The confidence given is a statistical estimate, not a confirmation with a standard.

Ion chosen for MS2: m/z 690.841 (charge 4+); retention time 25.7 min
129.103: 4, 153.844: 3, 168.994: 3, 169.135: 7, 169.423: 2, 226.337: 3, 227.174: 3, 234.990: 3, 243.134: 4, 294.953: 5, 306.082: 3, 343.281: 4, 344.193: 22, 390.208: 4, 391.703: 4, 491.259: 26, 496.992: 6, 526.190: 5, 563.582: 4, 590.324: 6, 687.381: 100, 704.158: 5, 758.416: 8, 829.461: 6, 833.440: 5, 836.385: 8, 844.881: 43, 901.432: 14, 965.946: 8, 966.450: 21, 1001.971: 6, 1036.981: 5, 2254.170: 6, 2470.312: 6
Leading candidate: KIQQGEEEEKESSGEIEAAPVTGTGR selected as M+1
ID confidence: 90%
Other contenders: none
Mods: none; Bonds covered: 8 of 25; Neutral mass: 2759.335 Da (M+1 peak); Order not fixed by the main ion series: K1-E15, G23-R26
Peak annotations:
m/z 687.381: y7
m/z 844.881: b15++
m/z 491.259: y5
m/z 344.193: y7++
m/z 966.450: b17++ M+1
m/z 901.432: b16++
m/z 758.416: y8
m/z 965.946: b17++
m/z 836.385: b15-NH3++
m/z 590.324: y6
m/z 829.461: y9
m/z 1036.981: b19++
m/z 243.134: internal EI
m/z 390.208: y4
m/z 563.582: b15+++

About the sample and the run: The sample material stems from Homo sapiens. The proteins were cleaved with trypsin. Fragmentation used: HCD.